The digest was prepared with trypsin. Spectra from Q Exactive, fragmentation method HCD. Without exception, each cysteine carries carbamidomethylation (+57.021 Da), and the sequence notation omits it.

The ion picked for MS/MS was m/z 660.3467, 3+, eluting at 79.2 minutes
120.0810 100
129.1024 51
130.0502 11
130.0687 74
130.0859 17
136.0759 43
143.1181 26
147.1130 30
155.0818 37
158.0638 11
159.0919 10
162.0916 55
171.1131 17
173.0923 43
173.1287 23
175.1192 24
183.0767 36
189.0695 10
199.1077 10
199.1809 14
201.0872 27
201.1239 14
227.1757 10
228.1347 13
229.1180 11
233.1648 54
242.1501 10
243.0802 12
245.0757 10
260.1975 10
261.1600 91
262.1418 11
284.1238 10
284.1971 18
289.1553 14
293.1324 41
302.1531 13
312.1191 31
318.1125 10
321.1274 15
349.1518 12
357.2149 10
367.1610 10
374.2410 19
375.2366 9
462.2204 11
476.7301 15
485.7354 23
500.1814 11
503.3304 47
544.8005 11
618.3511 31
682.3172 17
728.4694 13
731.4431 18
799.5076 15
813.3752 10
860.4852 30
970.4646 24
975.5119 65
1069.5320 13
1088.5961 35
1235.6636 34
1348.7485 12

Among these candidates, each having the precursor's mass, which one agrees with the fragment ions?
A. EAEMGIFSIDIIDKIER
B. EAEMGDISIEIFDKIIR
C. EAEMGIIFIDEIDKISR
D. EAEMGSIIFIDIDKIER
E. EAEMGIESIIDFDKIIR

Option C.

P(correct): 0.99
Identified fragments:
F immonium: 120.0810
y8: 975.5119
y4: 503.3304
a2: 173.0923
b2-H2O: 183.0767
y9: 1088.5961
y10: 1235.6636
b3-H2O: 312.1191
y7: 860.4852
b2: 201.0872
y1: 175.1192
y6: 731.4431
internal GII: 284.1971
internal MGI: 302.1531
y11: 1348.7485
y9(2+): 544.8005
b5-H2O: 500.1814
internal EMG: 318.1125
internal IDK: 357.2149
y3: 375.2366